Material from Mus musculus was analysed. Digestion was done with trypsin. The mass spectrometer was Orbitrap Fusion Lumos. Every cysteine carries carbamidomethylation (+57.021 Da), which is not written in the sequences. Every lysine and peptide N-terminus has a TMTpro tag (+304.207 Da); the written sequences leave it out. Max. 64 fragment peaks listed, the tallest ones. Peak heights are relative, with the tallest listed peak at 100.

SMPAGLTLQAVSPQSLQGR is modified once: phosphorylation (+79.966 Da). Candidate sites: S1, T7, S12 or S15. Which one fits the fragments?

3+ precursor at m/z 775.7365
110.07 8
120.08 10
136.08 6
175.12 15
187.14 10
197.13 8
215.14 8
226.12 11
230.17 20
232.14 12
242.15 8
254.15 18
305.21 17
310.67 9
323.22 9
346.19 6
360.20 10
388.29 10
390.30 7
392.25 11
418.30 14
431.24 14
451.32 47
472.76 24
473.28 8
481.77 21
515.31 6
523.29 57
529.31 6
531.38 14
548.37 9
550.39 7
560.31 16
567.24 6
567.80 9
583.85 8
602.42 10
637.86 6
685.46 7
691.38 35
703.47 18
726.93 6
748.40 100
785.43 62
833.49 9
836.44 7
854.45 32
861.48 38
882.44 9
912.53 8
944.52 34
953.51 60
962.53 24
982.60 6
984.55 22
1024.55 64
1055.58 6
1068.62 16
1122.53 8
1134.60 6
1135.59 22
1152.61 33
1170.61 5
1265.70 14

On the basis of y5 at 560.31 and y7 at 785.43, the site that fits is S12, not S15. S12, not T7, is consistent with b7 at 962.53 and y10 at 1122.53. The ion evidence from b2 at 523.29, b5 at 748.40 and b6 at 861.48 matches a modified S12 and not a modification on S1. The modification is on S12: SMPAGLTLQAVS(ph)PQSLQGR.

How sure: 99%
Matched peaks:
175.12 → y1
187.14 → internal LT-CO
197.13 → internal LT-H2O
215.14 → internal LT
226.12 → internal PQ
232.14 → y2
242.15 → internal LQ
305.21 → whole tag
360.20 → y3
392.25 → b1
473.28 → y4
523.29 → b2
560.31 → y5
691.38 → b4
748.40 → b5
785.43 → y7
833.49 → a6
854.45 → y8-H3PO4
861.48 → b6
944.52 → b7-H2O
953.51 → y9-H3PO4
962.53 → b7
1024.55 → y10-H3PO4
1122.53 → y10
1152.61 → y11-H3PO4
1265.70 → y12-H3PO4